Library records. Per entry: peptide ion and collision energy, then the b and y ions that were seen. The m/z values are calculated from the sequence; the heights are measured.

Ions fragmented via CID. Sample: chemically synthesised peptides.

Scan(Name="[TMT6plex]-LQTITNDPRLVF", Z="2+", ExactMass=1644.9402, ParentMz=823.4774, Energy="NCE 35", m_z=[572.361, 631.393, 685.445, 740.938, 786.492, 1015.562], h=[1, 99, 3, 3, 1, 100], label=["b3", "y5", "b4", "b11^2", "b5", "b7"])

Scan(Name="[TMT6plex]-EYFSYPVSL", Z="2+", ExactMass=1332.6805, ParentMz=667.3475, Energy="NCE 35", m_z=[219.134, 359.213, 415.255, 522.276, 578.318, 669.345, 756.377, 919.440, 1115.561], h=[7, 2, 59, 1, 6, 4, 6, 100, 28], label=["y2", "b1", "y4", "b2", "y5", "b3", "b4", "b5", "b7"])

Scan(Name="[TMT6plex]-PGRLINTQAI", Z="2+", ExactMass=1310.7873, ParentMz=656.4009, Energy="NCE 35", m_z=[327.223, 383.760, 384.244, 432.245, 440.782, 491.306, 540.346, 546.288, 555.335, 590.854, 766.514, 880.557, 981.604, 985.579, 1109.663, 1180.700], h=[2, 2, 2, 2, 4, 8, 3, 11, 56, 100, 8, 6, 4, 1, 4, 1], label=["b1", "b5^2", "b2", "y4", "b6^2", "b7^2", "b3", "y5", "b8^2", "b9^2", "b5", "b6", "b7", "y9", "b8", "b9"])

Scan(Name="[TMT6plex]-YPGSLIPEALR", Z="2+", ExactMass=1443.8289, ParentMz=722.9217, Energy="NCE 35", m_z=[359.240, 393.234, 547.308, 585.336, 634.340, 698.420, 747.424, 811.504, 860.508, 898.536, 955.557, 1052.610, 1086.603, 1157.640, 1270.724], h=[7, 37, 1, 11, 3, 4, 9, 2, 25, 3, 4, 100, 9, 3, 4], label=["y3", "b1", "b3", "y5", "b4", "y6", "b5", "y7", "b6", "y8", "y9", "y10", "b8", "b9", "b10"])

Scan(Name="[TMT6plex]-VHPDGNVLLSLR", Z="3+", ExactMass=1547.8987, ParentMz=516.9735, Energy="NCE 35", m_z=[175.119, 233.652, 288.203, 301.205, 329.239, 339.692, 368.203, 375.235, 425.224, 466.298, 474.759, 488.319, 531.301, 542.311, 587.843, 601.403, 631.359, 678.377, 700.472, 735.399, 814.515, 849.442, 871.536, 948.510, 986.563], h=[2, 2, 3, 3, 8, 28, 9, 17, 44, 100, 85, 41, 11, 86, 6, 74, 2, 2, 14, 1, 4, 2, 15, 1, 4], label=["y1", "b2^2", "y2", "y5^2", "b1", "b4^2", "b5^2", "y3", "b6^2", "b2", "b7^2", "y4", "b8^2", "y10^2", "b9^2", "y5", "b10^2", "b4", "y6", "b5", "y7", "b6", "y8", "b7", "y9"])

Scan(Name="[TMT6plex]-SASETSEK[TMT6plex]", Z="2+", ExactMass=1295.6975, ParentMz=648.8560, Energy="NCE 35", m_z=[317.202, 347.203, 376.276, 388.239, 475.271, 505.318, 592.350, 604.314, 693.398, 705.362, 792.394, 822.441, 909.473, 921.436, 980.510], h=[29, 4, 90, 29, 37, 29, 57, 100, 72, 26, 15, 17, 61, 54, 46], label=["b1", "y4^2", "y1", "b2", "b3", "y2", "y3", "b4", "y4", "b5", "b6", "y5", "y6", "b7", "y7"])

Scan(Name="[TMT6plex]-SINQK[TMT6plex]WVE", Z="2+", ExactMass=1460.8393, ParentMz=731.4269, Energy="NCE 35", m_z=[317.202, 430.286, 515.326, 516.787, 544.329, 608.366, 657.900, 672.388, 790.466, 918.525, 1029.646, 1032.568, 1145.652, 1215.725], h=[6, 10, 29, 5, 6, 82, 100, 6, 6, 4, 2, 13, 4, 2], label=["b1", "b2", "b5^2", "y6^2", "b3", "b6^2", "b7^2", "b4", "y4", "y5", "b5", "y6", "y7", "b6"])

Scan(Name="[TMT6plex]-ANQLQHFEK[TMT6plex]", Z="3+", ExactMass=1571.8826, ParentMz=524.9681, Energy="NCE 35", m_z=[301.207, 326.697, 376.276, 395.226, 415.250, 459.256, 461.259, 505.318, 534.793, 543.309, 579.827, 599.314, 636.849, 652.387, 656.393, 784.451, 789.446, 917.504, 921.510], h=[3, 2, 33, 63, 6, 3, 54, 84, 13, 39, 2, 20, 3, 100, 33, 94, 34, 3, 3], label=["b1", "y3^2", "y1", "y4^2", "b2", "y5^2", "b6^2", "y2", "b7^2", "b3", "y7^2", "b8^2", "y8^2", "y3", "b4", "b5", "y4", "y5", "b6"])

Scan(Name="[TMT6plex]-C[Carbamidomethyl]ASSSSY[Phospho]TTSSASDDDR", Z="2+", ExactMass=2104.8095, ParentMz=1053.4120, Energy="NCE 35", m_z=[390.201, 405.173, 461.238, 477.194, 520.200, 548.270, 607.232, 635.302, 678.269, 722.334, 736.265, 765.301, 779.781, 809.366, 852.333, 953.381, 1153.443, 1254.491, 1297.458, 1384.490, 1428.555, 1471.522, 1499.592, 1558.554, 1586.624, 1645.586, 1701.651, 1716.623, 1816.678, 1931.705], h=[77, 89, 56, 3, 13, 33, 37, 30, 55, 51, 10, 31, 4, 15, 57, 38, 42, 10, 21, 43, 14, 47, 19, 68, 5, 21, 100, 23, 92, 46], label=["b1", "y3", "b2", "y9^2", "y4", "b3", "y5", "b4", "y6", "b5", "y13^2", "y7", "y14^2", "b6", "y8", "y9", "b8", "b9", "y11", "y12", "b11", "y13", "b12", "y14", "b13", "y15", "b14", "y16", "b15", "b16"])

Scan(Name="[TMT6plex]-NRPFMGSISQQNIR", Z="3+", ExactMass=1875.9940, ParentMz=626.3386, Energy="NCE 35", m_z=[250.661, 288.203, 299.187, 329.685, 344.213, 373.201, 402.246, 429.743, 438.242, 466.752, 473.259, 500.314, 501.770, 510.268, 530.305, 567.290, 597.367, 610.326, 658.363, 674.356, 689.351, 738.385, 744.435, 745.395, 767.401, 795.406, 851.948, 858.479, 875.476, 932.497, 945.511, 1002.533, 1019.529, 1132.614, 1133.573, 1219.646, 1280.642, 1377.694], h=[6, 6, 3, 2, 5, 7, 11, 15, 6, 11, 11, 10, 13, 29, 24, 46, 16, 55, 19, 32, 7, 48, 16, 75, 7, 100, 21, 22, 8, 3, 9, 31, 6, 4, 8, 2, 1, 8], label=["b2^2", "y2", "b3^2", "y5^2", "b1", "y6^2", "y3", "y7^2", "b5^2", "b6^2", "y8^2", "b2", "y9^2", "b7^2", "y4", "y10^2", "b3", "b9^2", "y5", "b10^2", "y12^2", "b11^2", "b4", "y6", "y13^2", "b12^2", "b13^2", "y7", "b5", "b6", "y8", "y9", "b7", "b8", "y10", "b9", "y11", "y12"])

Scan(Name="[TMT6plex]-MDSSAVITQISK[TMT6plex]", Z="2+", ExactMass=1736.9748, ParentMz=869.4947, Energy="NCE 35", m_z=[361.211, 376.276, 463.308, 476.238, 509.329, 563.270, 576.392, 650.302, 689.393, 704.450, 721.339, 805.498, 820.407, 918.582, 933.491, 1017.651, 1034.539, 1088.688, 1162.598, 1175.720, 1262.752, 1275.682, 1362.714, 1377.779], h=[14, 23, 54, 83, 2, 15, 38, 24, 1, 30, 59, 88, 100, 77, 76, 36, 22, 19, 29, 20, 81, 33, 16, 22], label=["b1", "y1", "y2", "b2", "y7^2", "b3", "y3", "b4", "y11^2", "y4", "b5", "y5", "b6", "y6", "b7", "y7", "b8", "y8", "b9", "y9", "y10", "b10", "b11", "y11"])

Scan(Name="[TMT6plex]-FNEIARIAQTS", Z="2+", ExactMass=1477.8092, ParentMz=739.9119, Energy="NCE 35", m_z=[335.156, 377.239, 406.193, 480.777, 491.282, 537.319, 551.796, 572.837, 620.324, 636.867, 675.378, 687.391, 733.408, 746.416, 804.445, 859.500, 960.546, 988.542, 1073.630, 1102.585, 1144.668, 1272.726], h=[1, 20, 1, 37, 16, 9, 3, 20, 91, 100, 13, 90, 5, 14, 23, 63, 7, 15, 5, 57, 20, 7], label=["y3", "b1", "y4", "b6^2", "b2", "b7^2", "y10^2", "b8^2", "b3", "b9^2", "y6", "b10^2", "b4", "y7", "b5", "y8", "b6", "y9", "b7", "y10", "b8", "b9"])